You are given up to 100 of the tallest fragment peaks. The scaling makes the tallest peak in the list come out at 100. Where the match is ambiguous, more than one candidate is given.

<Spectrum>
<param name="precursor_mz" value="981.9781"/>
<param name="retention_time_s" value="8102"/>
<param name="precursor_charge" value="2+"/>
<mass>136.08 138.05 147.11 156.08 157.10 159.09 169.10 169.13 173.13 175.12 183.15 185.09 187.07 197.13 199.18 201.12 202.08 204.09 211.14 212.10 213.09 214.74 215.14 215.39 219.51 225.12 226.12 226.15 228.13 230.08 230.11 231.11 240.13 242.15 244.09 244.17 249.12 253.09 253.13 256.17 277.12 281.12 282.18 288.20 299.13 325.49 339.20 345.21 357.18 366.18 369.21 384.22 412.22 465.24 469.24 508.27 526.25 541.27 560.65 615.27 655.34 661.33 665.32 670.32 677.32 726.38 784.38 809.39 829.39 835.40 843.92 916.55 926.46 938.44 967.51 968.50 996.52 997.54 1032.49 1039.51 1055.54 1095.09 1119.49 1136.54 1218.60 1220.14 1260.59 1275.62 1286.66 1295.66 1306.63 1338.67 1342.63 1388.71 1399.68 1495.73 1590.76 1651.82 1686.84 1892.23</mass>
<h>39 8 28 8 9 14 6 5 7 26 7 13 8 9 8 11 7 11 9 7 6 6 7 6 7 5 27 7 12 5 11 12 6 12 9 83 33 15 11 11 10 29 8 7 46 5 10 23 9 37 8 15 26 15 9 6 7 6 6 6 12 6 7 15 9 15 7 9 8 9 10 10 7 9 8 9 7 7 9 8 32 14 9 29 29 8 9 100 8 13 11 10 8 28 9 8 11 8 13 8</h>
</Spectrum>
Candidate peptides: {"EFPSNLGYSELAFYTPK": 0.99}
Mods: none
Elemental formula: C93H131N19O28
Calculated monoisotopic mass: 1961.9411 Da
Matched intensity: 45%
Backbone bonds with an ion: 12 of 16
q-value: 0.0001
Protein's organism: Mus musculus
Observed mass: 1961.942 Da
Order not shown by the fragments: E1-F2, P3-N5, E10-L11
Fragment matches:
immonium Y 136.08
y1 147.11
y2-H2O 226.15
y2 244.17
a2 249.12
b2 277.12
internal-PSN-H2O 281.12
internal-PSN 299.13
y3 345.21
internal-PSNL 412.22
internal-PSNLG 469.24
y4 508.27
y5 655.34
b6-H2O 670.32
y6 726.38
y15-NH3²⁺ 835.40
y15²⁺ 843.92
y8 968.50
y9 1055.54
y10 1218.60
y11 1275.62
y12 1388.71
y15 1686.84

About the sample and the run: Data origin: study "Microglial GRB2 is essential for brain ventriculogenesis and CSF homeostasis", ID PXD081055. Sample: Mus musculus. Recorded for this sample: material: whole brain; genotype: microglia-specific Grb2 knockout (Cx3cr1-Cre Grb2 fl/fl); health: hydrocephalus. For digestion, trypsin was used. Fragmentation was carried out by HCD, with Q Exactive Plus as the instrument.